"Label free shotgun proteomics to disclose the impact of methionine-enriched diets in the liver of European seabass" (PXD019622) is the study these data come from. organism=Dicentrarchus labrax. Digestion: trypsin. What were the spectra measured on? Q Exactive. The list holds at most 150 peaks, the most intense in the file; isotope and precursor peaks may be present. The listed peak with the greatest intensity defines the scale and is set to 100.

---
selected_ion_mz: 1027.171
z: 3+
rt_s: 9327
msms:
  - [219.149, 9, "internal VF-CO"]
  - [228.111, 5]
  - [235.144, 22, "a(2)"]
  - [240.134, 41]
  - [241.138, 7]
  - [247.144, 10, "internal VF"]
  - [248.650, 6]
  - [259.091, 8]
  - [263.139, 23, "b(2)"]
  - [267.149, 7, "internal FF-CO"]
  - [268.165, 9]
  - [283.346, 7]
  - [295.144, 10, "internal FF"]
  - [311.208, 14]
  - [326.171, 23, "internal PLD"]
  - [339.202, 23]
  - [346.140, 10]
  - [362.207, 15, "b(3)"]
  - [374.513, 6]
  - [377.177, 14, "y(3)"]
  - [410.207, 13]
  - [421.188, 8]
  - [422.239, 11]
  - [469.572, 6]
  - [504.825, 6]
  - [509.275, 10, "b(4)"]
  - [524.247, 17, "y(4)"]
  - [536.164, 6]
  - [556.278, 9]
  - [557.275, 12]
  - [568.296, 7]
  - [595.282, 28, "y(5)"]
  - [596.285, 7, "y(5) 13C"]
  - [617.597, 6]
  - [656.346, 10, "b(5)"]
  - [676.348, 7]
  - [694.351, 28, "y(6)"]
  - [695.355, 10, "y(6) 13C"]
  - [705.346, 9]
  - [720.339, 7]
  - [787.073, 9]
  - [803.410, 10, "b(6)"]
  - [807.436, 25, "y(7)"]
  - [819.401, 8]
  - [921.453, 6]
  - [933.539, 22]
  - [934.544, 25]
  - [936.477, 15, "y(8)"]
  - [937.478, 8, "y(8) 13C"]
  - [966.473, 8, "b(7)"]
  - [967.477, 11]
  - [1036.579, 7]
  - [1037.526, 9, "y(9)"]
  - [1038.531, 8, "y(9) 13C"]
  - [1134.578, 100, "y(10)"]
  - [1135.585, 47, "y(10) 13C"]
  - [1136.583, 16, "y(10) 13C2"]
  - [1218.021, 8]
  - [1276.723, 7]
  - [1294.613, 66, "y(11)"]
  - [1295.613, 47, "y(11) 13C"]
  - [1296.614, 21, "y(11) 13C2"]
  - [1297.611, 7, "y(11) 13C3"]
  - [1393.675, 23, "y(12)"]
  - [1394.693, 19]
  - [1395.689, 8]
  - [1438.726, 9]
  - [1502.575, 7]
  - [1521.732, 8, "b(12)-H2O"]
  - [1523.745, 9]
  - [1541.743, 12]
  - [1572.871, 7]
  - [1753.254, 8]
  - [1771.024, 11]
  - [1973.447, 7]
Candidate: YVVFFFYPLDFTFVC(cam)PTEIVAFSDR
Certainty: secure
Lower-ranked matches: none close
Modified residues: carbamidomethylation on C15
Explained intensity: 60%
Bond coverage: 16 of 24
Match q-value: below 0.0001
Protein's organism: Dicentrarchus labrax
Order taken from the database: Y1-V2, P8-F13, S23-R25